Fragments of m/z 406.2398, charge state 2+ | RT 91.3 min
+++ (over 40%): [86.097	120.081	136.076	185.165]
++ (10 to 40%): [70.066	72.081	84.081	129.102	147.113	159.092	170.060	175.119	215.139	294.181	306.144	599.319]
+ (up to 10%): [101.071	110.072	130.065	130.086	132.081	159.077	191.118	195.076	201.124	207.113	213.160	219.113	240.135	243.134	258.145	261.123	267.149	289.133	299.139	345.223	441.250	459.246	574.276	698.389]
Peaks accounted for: 72.081: Imm-V | 84.081: Imm-K-NH3 | 86.097: Imm-L/I | 120.081: Imm-F | 129.102: y1-H2O | 130.086: y1-NH3 | 147.113: y1 | 159.077: int SA | 185.165: a2 | 191.118: int AF-CO | 213.160: b2 | 219.113: int AF | 240.135: int VSA-H2O | 258.145: int VSA | 294.181: y2 | 306.144: int SAF | 441.250: y3 | 599.319: y5 | 698.389: y6
Best match: LVSAFFK
Estimated confidence: confident, 99%
Alternatives: none in contention
Molecular formula: C41H62N8O9
Matched intensity: 72%
Backbone bonds with an ion: 5 of 6
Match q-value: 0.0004
Source protein: Probable peptidyl-glycine alpha-amidating monooxygenase pamn-1 (pamn-1, P83388)
Residues: 217-223
Taxon: Caenorhabditis elegans
Observed mass: 810.465 Da

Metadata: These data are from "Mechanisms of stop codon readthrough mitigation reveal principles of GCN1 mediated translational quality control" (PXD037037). The study's record names Caenorhabditis elegans and Homo sapiens. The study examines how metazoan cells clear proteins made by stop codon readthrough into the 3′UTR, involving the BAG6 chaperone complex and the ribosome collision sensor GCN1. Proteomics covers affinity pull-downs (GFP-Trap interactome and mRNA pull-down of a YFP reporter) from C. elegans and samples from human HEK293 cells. The peptides come from proteins digested with trypsin. The fragmentation method was HCD, and the measurements were made on Q Exactive HF.